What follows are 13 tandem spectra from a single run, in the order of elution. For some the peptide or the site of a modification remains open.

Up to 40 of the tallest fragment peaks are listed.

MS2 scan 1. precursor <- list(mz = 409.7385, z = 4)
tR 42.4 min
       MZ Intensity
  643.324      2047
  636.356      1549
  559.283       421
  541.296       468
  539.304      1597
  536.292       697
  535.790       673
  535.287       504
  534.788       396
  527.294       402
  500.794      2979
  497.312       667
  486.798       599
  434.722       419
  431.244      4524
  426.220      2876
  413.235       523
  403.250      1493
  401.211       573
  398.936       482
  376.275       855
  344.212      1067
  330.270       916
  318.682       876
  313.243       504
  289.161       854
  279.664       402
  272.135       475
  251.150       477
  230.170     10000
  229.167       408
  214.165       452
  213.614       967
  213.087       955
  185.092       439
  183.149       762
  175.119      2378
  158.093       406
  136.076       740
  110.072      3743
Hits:
  [+229.1629]-GGSPDK[+229.1629]PLHNR (confident)
Fragment ions:
y1: 175.119
y2: 289.161
y3: 426.220
y3^2+: 213.614
y4: 539.304
y5: 636.356
y5^2+: 318.682
y6^2+: 497.312
b2: 344.212
b3: 431.244
b5: 643.324
b6^2+: 500.794
y1-17: 158.093
y2-17: 272.135
b3-18: 413.235
a3: 403.250
int(SP): 185.092
int(PD): 213.087
int(LH): 251.150
Imm-H: 110.072
intact tag: 230.170

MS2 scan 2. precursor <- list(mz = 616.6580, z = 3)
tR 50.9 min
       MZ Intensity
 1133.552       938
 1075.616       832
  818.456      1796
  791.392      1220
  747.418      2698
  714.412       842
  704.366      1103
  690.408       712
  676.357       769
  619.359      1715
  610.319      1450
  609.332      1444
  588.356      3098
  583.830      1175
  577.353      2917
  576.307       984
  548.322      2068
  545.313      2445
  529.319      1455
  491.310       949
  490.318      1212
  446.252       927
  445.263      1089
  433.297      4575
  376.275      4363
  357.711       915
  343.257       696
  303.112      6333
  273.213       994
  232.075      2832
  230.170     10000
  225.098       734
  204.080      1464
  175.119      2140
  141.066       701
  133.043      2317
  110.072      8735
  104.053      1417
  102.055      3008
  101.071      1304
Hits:
  [+229.1629]-SQMQSLNDHSNK[+229.1629] at M+1 (confident)
Fragment ions:
y1: 376.275
y2: 490.318
y3: 577.353
y4: 714.412
y4^2+: 357.711
b2: 445.263
b3: 576.307
b4: 704.366
b5: 791.392
b8: 1133.552
parent-18^3+: 610.319
Imm-Q: 101.071
Imm-M: 104.053
Imm-H: 110.072
intact tag: 230.170

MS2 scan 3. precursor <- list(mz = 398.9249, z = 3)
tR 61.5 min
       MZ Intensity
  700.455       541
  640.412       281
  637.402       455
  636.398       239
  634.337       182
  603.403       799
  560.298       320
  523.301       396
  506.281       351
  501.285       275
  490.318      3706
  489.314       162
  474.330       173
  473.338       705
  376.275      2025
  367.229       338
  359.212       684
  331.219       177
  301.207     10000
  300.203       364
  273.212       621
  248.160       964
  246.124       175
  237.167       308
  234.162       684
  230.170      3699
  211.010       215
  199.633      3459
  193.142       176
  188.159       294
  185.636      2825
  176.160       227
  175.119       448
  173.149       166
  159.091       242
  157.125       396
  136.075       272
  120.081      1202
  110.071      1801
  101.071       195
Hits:
  [+229.1629]-APPPINK[+229.1629] (confident)
Fragment ions:
y1: 376.275
y2: 490.318
y3: 603.403
y4: 700.455
b1: 301.207
a1: 273.212
intact tag: 230.170

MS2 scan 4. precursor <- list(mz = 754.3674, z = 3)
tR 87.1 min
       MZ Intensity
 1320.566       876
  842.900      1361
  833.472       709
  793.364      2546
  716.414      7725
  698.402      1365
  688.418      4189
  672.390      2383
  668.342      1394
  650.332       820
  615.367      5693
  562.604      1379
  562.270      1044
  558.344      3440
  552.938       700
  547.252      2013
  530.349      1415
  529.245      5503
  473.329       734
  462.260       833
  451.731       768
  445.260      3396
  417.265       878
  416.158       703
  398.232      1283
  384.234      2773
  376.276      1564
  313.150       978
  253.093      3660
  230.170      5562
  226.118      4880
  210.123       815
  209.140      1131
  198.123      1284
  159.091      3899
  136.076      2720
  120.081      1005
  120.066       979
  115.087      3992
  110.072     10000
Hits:
  [+229.1629]-GGTLGTPQSGSENDALHDYL (probable)
Fragment ions:
y4: 547.252
y12: 1320.566
b3: 445.260
b4: 558.344
b5: 615.367
b6: 716.414
y4-18: 529.245
b6-18: 698.402
a3: 417.265
a4: 530.349
a6: 688.418
int(PQ-28): 198.123
int(PQ): 226.118
int(HD): 253.093
int(PQS): 313.150
int(HDY): 416.158
Imm-H: 110.072
Imm-Y: 136.076
intact tag: 230.170

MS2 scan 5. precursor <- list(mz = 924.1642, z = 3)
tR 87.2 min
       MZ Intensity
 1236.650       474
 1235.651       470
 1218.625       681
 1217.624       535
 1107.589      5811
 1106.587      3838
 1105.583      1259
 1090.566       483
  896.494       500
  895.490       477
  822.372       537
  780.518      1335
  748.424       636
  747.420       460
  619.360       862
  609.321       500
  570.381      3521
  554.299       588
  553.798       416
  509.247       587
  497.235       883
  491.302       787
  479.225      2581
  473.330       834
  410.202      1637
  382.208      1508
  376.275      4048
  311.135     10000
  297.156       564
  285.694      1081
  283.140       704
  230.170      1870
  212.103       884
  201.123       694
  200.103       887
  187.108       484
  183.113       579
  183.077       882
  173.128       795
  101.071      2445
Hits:
  THAAGAPSEPSATVTVEELAAPLPPK[+229.1629] (possible)
Fragment ions:
y1: 376.275
y2: 473.330
y3: 570.381
y3^2+: 285.694
y5: 780.518
b6: 509.247
b9: 822.372
int(AAG): 200.103
int(AGAP): 297.156
intact tag: 230.170

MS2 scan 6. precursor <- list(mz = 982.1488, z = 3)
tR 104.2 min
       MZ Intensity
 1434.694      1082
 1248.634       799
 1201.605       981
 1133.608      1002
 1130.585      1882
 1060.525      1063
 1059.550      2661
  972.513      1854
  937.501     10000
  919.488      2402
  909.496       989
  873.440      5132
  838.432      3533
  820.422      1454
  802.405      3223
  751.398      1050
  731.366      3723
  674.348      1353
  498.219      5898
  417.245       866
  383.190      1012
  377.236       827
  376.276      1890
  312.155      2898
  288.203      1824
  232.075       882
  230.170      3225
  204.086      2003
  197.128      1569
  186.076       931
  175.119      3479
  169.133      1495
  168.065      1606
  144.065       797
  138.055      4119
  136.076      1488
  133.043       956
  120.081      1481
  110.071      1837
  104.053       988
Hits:
  [+229.1629]-FIC[+57.0215]TSVPVDADM[+15.9949]C[+57.0215]AASVAAGGAEELR at M+2 (probable)
Fragment ions:
y1: 175.119
y2: 288.203
y3: 417.245
y6: 674.348
y7: 731.366
y8: 802.405
y9: 873.440
y10: 972.513
y11: 1059.550
y12: 1130.585
y13: 1201.605
b1: 377.236
b4: 751.398
b5: 838.432
b6: 937.501
b8: 1133.608
b9: 1248.634
b11: 1434.694
b5-18: 820.422
b6-18: 919.488
int(VP-28): 169.133
int(VP): 197.128
int(C[+57.0215]A): 232.075
int(PVD): 312.155
int(PVDA): 383.190
int(PVDAD): 498.219
Imm-M: 104.053
Imm-F: 120.081
Imm-C(cam): 133.043
intact tag: 230.170

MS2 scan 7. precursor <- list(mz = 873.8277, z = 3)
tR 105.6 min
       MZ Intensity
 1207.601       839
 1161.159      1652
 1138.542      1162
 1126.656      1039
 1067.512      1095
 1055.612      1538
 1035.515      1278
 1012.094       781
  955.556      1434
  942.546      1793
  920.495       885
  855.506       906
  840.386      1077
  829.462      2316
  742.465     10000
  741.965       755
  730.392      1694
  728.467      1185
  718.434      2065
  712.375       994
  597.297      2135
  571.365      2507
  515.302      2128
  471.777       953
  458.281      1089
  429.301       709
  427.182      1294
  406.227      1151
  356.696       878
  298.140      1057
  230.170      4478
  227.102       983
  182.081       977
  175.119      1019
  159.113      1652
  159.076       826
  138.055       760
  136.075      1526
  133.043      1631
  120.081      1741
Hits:
  [+229.1629]-AVDQSVLLAK[+229.1629]PEAELSAASVY (confident)
Fragment ions:
y1: 182.081
b3: 515.302
b5: 730.392
b6: 829.462
b7: 942.546
b9: 1126.656
b10^2+: 742.465
b12^2+: 855.506
b14^2+: 955.556
b15^2+: 1012.094
b5-18: 712.375
b19-18^2+: 1161.159
int(SA): 159.076
int(PE): 227.102
int(PEA): 298.140
int(PEAE): 427.182
int(AK[+229.1629]): 429.301
Imm-Y: 136.075
intact tag: 230.170

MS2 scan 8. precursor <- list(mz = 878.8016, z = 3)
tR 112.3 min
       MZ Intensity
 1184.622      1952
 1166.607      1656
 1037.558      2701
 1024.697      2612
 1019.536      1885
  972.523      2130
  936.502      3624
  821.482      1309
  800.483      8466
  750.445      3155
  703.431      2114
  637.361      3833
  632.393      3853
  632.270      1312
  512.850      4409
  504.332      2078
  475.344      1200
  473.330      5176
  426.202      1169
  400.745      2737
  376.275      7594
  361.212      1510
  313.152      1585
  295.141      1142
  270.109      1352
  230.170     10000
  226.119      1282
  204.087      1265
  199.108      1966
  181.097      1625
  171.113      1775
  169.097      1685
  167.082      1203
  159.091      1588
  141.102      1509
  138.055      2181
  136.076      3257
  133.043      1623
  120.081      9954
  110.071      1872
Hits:
  [+229.1629]-MLYLADTFP[+15.9949]TNFGDPAGAQK[+229.1629] at M+3 (possible)
Fragment ions:
y1: 376.275
y2: 504.332
y4: 632.393
y5: 703.431
y6: 800.483
y6^2+: 400.745
y8: 972.523
b1: 361.212
b3: 637.361
b4: 750.445
b5: 821.482
b6: 936.502
b7: 1037.558
b8: 1184.622
b7-18: 1019.536
b8-18: 1166.607
int(PA-28): 141.102
int(PA): 169.097
int(PAG): 226.119
int(GDP): 270.109
Imm-F: 120.081
Imm-Y: 136.076
intact tag: 230.170

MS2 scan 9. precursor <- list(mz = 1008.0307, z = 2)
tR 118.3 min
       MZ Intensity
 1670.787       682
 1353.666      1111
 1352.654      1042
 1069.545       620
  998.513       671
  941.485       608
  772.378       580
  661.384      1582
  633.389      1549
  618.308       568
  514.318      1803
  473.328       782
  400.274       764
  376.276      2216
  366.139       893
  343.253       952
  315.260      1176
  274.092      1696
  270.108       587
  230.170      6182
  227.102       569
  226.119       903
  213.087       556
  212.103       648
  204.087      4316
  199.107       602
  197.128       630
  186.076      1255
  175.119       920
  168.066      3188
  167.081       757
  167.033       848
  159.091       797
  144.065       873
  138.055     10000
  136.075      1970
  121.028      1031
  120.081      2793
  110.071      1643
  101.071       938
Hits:
  [+229.1629]-LGNFPWQAFTNIYGR at M+2 (confident)
Fragment ions:
y1: 175.119
y8: 941.485
y9: 1069.545
y11: 1352.654
y14: 1670.787
b1: 343.253
b2: 400.274
b3: 514.318
b4: 661.384
a1: 315.260
a4: 633.389
parent-17^2+: 998.513
Imm-Q: 101.071
Imm-F: 120.081
Imm-Y: 136.075
Imm-W: 159.091
intact tag: 230.170
y11 isotope: 1353.666

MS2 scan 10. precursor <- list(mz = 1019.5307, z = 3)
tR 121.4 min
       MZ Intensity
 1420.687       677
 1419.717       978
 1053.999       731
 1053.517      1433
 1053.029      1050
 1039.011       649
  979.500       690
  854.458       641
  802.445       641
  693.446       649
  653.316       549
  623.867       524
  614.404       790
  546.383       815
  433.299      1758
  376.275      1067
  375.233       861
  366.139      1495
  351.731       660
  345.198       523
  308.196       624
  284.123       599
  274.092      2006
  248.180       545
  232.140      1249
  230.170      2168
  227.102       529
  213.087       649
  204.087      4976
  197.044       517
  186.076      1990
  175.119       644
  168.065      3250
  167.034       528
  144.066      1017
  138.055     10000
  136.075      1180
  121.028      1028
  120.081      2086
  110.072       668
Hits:
  [+229.1629]-SALLYDSLQTESVPFEGLLSEGN[+0.9840]SIR at M+1 (possible)
  [+229.1629]-DLRGEMTLPTGHERRPSLSC[+57.0215]STLGR at M+1 (unlikely)
Fragment ions (top candidate):
y1: 175.119
y3: 375.233
y13: 1419.717
y19^2+: 1039.011
b4: 614.404
y12-17^2+: 653.316
Imm-F: 120.081
Imm-Y: 136.075
intact tag: 230.170

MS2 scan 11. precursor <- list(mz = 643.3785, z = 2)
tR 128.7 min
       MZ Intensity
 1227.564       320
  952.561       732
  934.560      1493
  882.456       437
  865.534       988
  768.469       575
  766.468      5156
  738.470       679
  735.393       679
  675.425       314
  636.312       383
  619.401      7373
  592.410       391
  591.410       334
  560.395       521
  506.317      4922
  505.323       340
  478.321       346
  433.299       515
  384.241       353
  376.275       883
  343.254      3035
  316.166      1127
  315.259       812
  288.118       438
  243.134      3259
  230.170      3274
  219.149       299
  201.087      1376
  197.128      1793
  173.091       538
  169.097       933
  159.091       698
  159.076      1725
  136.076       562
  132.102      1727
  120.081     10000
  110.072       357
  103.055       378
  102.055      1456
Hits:
  [+229.1629]-LYIFVSAEL at M+2 (confident)
Fragment ions:
y1: 132.102
b1: 343.254
b2: 506.317
b3: 619.401
b4: 766.468
b5: 865.534
b6: 952.561
y2-18: 243.134
b6-18: 934.560
a1: 315.259
a2: 478.321
a3: 591.410
a4: 738.470
int(SA): 159.076
int(AE-28): 173.091
int(AE): 201.087
int(SAE): 288.118
Imm-E: 102.055
Imm-F: 120.081
Imm-Y: 136.076
intact tag: 230.170
a3 isotope: 592.410

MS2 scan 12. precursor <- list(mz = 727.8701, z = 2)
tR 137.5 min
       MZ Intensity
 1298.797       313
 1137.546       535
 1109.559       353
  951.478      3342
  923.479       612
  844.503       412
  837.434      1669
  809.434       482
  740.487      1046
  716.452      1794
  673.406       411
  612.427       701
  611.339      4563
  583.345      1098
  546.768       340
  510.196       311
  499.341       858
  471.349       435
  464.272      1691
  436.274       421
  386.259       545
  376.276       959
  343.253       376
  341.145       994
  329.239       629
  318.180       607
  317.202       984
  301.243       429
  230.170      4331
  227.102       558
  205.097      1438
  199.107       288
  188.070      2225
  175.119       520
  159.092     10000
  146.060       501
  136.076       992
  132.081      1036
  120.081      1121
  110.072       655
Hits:
  [+229.1629]-SFFPENWLW (confident)
Fragment ions:
y1: 205.097
y2: 318.180
b1: 317.202
b2: 464.272
b3: 611.339
b5: 837.434
b6: 951.478
a2: 436.274
a3: 583.345
a5: 809.434
a6: 923.479
int(PE-28): 199.107
int(PE): 227.102
int(PEN): 341.145
Imm-F: 120.081
Imm-W: 159.092
intact tag: 230.170

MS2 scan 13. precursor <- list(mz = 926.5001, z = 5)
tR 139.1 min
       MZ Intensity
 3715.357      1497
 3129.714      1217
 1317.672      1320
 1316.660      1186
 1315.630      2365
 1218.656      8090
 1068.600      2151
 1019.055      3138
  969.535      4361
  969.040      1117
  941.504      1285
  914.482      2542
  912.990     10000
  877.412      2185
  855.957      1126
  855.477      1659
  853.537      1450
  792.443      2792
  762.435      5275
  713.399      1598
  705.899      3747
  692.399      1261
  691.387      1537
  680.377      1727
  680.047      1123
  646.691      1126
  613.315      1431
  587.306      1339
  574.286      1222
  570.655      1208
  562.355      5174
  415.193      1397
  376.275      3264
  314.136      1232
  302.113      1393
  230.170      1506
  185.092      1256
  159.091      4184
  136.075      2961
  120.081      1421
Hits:
  [+229.1629]-K[+229.1629]YFPETWIWDLVVVDSSGVAEVEVTVPDTITEWK[+229.1629] at M+3 (probable)
Fragment ions:
y1: 376.275
y2: 562.355
y4: 792.443
y8: 1218.656
b7^2+: 705.899
b8^2+: 762.435
b9^2+: 855.477
b10^2+: 912.990
b11^2+: 969.535
b12^2+: 1019.055
b13^2+: 1068.600
int(WD): 302.113
int(PDT): 314.136
Imm-F: 120.081
Imm-Y: 136.075
Imm-W: 159.091
intact tag: 230.170

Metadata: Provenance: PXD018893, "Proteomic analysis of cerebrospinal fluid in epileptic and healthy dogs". The sample comes from Canis lupus familiaris. Cerebrospinal fluid proteomes of healthy dogs, dogs with idiopathic epilepsy with or without antiepileptic medication, and dogs with seizures due to structural brain abnormalities were compared. Individual samples were TMT-labelled and multiplexed with a pooled internal standard. Conditions of this sample: material: cerebrospinal fluid. The peptides result from digestion with trypsin. Tandem mass spectra were obtained on Q Exactive Plus.